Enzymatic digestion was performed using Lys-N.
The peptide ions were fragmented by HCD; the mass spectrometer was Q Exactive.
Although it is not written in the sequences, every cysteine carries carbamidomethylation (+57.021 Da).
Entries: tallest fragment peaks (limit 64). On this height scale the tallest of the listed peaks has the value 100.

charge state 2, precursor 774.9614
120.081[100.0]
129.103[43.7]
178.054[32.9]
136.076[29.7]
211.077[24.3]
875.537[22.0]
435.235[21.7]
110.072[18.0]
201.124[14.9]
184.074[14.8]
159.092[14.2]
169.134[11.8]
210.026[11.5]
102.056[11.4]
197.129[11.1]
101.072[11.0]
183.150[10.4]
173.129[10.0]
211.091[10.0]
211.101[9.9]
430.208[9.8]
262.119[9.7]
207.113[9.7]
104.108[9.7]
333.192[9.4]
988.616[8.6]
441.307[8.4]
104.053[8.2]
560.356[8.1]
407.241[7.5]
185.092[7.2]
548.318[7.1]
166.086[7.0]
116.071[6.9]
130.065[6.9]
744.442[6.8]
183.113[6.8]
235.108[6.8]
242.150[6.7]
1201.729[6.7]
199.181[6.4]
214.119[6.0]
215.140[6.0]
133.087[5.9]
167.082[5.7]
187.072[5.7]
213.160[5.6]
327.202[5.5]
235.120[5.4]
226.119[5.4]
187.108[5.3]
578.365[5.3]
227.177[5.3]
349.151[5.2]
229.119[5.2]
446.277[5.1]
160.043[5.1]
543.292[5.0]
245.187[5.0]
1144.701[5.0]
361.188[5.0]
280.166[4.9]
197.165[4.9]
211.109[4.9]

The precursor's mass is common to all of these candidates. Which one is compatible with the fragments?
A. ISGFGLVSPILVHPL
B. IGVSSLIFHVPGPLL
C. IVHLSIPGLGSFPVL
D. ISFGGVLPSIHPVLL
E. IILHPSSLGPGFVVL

It's D: ISFGGVLPSIHPVLL. Number of matched b and y ions: 4 for A, 1 for B, 1 for C, 8 for D and 1 for E.

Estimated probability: 0.99
What each peak is:
110.072 imm(H)
120.081 imm(F)
173.129 a2
183.113 b2-H2O
201.124 b2
214.119 internal GGV
227.177 y2-H2O
245.187 y2
262.119 internal FGG
327.202 internal GGVL
349.151 internal SFGG
361.188 internal FGGV
435.235 internal PSIH
441.307 y4
543.292 b6-H2O
578.365 y5
875.537 y8
988.616 y9
1144.701 y11
1201.729 y12